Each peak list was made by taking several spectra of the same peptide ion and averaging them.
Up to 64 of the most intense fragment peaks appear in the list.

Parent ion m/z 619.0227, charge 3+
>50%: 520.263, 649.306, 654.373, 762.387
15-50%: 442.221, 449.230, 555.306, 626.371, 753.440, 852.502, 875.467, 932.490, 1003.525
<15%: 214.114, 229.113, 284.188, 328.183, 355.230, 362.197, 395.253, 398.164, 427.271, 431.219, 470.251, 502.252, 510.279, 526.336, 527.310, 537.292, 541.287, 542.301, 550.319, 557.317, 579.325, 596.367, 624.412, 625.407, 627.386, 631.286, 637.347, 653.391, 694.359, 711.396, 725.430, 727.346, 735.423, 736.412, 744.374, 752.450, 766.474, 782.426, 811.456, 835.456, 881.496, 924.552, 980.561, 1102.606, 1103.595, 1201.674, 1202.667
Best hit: DLVNLVVVAGLLEASQSK (high, 99%)
Modifications: none | Theoretical neutral mass: 1854.0462 Da | Matched intensity: 81% | Bond coverage: 14 of 17
Peak labels: 214.114 int(VN) | 229.113 b2 | 284.188 int(GLL) | 328.183 b3 | 355.230 int(AGLL) | 362.197 y3 | 431.219 y4-H2O | 442.221 b4 | 449.230 y4 | 502.252 y5-H2O | 520.263 y5 | 527.310 a5 | 537.292 b5-H2O | 555.306 b5 | 626.371 a6 | 631.286 y6-H2O | 637.347 b6-NH3 | 649.306 y6 | 654.373 b6 | 735.423 b7-H2O | 736.412 b7-NH3 | 744.374 y7-H2O | 753.440 b7 | 762.387 y7 | 852.502 b8 | 875.467 y8 | 932.490 y9 | 980.561 b10 | 1003.525 y10 | 1102.606 y11 | 1201.674 y12 | 1202.667 y12 isotope

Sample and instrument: Sampled organism(s): Zea mays. Spectra were acquired by CID fragmentation.